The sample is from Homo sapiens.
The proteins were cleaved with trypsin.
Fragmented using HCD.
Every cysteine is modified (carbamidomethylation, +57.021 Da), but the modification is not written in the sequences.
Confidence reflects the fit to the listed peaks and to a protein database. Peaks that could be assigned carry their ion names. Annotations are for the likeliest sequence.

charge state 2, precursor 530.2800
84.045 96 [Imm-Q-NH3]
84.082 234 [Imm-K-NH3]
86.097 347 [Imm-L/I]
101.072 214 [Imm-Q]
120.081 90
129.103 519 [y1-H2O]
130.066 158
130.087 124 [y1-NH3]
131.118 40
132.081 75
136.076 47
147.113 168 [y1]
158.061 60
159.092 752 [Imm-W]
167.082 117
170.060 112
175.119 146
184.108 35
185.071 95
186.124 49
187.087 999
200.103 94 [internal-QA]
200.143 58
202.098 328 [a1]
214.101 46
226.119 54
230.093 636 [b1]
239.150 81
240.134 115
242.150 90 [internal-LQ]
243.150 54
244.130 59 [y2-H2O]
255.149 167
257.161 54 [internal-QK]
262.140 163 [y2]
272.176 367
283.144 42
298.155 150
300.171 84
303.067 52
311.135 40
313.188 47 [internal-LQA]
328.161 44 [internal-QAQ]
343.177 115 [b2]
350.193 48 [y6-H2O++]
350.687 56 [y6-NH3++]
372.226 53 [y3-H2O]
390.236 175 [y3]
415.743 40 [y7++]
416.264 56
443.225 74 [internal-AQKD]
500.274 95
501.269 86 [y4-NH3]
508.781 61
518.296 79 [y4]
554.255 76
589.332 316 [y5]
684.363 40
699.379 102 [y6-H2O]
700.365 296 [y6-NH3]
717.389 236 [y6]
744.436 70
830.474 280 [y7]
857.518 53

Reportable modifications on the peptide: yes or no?
Yes, it carries carbamylation on the N-terminus.

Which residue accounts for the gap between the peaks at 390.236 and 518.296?
The residue mass of glutamine (Q) is 128.059, which matches the gap of 128.060.

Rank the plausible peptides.
[Carbamyl]-WLQAQKDK (probable)

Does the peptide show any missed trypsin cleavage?
It contains 1, located after K6.

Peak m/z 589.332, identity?
The signal at m/z 589.332 is annotated y5: the last 5 residues (AQKDK), charge 1+.

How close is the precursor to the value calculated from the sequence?
The expected m/z is 530.2827, making the error -5.1 ppm.